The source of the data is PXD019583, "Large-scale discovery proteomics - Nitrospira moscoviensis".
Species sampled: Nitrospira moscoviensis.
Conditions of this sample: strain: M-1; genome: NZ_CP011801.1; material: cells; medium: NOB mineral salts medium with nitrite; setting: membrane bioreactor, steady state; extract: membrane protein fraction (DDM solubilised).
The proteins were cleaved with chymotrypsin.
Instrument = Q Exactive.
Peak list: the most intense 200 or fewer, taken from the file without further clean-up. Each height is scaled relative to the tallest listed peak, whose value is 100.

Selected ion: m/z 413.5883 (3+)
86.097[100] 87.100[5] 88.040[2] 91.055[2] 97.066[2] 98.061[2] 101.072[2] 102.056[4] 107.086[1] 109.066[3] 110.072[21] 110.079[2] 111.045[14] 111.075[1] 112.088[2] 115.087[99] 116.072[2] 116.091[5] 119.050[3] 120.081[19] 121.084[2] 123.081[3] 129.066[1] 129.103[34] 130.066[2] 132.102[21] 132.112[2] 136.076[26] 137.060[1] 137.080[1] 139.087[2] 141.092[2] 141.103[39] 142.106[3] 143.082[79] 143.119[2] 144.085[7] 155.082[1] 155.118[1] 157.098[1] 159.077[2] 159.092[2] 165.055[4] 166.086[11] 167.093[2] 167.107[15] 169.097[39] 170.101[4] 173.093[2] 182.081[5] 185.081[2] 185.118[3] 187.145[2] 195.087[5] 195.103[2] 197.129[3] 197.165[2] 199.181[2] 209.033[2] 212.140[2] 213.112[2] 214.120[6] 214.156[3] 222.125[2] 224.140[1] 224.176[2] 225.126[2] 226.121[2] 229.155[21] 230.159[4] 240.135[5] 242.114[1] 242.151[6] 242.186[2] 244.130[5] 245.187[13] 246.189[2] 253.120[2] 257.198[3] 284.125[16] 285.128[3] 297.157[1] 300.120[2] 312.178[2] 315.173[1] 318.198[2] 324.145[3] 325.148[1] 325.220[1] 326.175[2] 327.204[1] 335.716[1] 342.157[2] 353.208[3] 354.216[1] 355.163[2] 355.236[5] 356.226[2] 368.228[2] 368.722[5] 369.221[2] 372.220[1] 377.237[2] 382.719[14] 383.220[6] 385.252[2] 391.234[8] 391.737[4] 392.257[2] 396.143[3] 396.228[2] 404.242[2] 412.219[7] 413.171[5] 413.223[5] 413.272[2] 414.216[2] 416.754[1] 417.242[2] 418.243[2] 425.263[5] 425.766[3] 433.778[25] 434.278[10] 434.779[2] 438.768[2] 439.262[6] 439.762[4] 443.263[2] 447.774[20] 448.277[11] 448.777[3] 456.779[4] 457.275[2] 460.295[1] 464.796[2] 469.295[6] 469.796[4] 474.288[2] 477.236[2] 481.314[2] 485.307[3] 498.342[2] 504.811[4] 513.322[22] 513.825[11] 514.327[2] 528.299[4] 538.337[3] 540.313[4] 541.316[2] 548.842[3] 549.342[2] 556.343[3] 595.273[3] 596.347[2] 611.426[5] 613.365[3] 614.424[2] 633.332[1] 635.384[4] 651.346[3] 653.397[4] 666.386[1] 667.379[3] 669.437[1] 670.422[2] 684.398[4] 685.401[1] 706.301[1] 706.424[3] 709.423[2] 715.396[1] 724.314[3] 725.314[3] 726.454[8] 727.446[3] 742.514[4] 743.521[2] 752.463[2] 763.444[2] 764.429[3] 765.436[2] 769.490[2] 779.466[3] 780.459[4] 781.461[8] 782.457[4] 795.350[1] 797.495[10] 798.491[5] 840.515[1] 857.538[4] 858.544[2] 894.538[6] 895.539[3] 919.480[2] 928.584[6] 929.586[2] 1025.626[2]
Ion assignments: 86.097 -> immonium L/I; 87.100 -> immonium L/I isotope; 88.040 -> immonium D; 101.072 -> immonium Q; 115.087 -> a2; 116.091 -> a2 isotope; 132.102 -> y1; 143.082 -> b2; 144.085 -> b2 isotope; 214.120 -> b3; 240.135 -> internal AAP; 245.187 -> y2; 246.189 -> y2 isotope; 284.125 -> internal PAD; 285.128 -> internal PAD isotope; 355.163 -> internal APAD; 355.236 -> y3-H2O; 412.219 -> internal PADK; 443.263 -> internal ADKK; 464.796 -> y8++; 485.307 -> internal DKKI; 498.342 -> internal KKIQ; 504.811 -> y9-NH3++; 513.322 -> y9++; 513.825 -> y9++ isotope; 514.327 -> y9++ 2nd isotope; 540.313 -> internal PADKK; 541.316 -> internal PADKK isotope; 548.842 -> y10++; 549.342 -> y10++ isotope; 614.424 -> y5; 653.397 -> internal PADKKI; 742.514 -> y6; 743.521 -> y6 isotope; 840.515 -> y7-NH3; 857.538 -> y7; 858.544 -> y7 isotope; 928.584 -> y8; 929.586 -> y8 isotope; 1025.626 -> y9
ID: AAAPADKKIQII, probability 0.99
Mods: none
Matched intensity: 40%
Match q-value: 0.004
Protein: Multifunctional fusion protein (rplJL, A0A0K2G9H7)
Taxon: Nitrospira moscoviensis
Specificity: one end was not made by the enzyme
Order taken from the database: K8-Q10